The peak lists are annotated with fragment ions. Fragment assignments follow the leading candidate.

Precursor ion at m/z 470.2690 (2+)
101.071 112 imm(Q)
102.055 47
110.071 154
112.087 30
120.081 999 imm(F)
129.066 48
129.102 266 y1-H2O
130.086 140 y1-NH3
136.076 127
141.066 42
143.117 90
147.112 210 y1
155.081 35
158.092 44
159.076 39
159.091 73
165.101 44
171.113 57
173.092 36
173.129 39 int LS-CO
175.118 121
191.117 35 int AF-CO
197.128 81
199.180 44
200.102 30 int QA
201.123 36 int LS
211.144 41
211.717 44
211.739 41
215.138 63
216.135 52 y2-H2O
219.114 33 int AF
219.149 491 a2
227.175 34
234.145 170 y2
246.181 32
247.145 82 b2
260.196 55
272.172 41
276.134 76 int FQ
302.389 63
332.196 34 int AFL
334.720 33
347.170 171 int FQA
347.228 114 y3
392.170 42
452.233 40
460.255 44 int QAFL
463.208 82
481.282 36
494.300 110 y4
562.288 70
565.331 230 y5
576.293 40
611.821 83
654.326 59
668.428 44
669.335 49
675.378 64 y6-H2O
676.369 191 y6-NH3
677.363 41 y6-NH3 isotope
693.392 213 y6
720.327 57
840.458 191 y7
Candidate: VFQAFLSK
Est. probability: 99%
Modified residues: none
Molecular formula: C46H70N10O11
Calculated mass: 938.5226 Da
Share of listed intensity explained: 66%
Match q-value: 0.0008
Source protein: Plexin-C1 (Plxnc1, Q9QZC2)
Protein positions: 1243-1250
Species: Mus musculus

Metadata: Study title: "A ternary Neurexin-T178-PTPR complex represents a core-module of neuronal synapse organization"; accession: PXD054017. Organisms in this study: Mus musculus and Rattus norvegicus. The sample: material: brain membrane fraction; treatment: none (input membranes); method: Q Exactive HF-X, HCD top25. The proteins underwent trypsin digestion. Acquired with HCD fragmentation.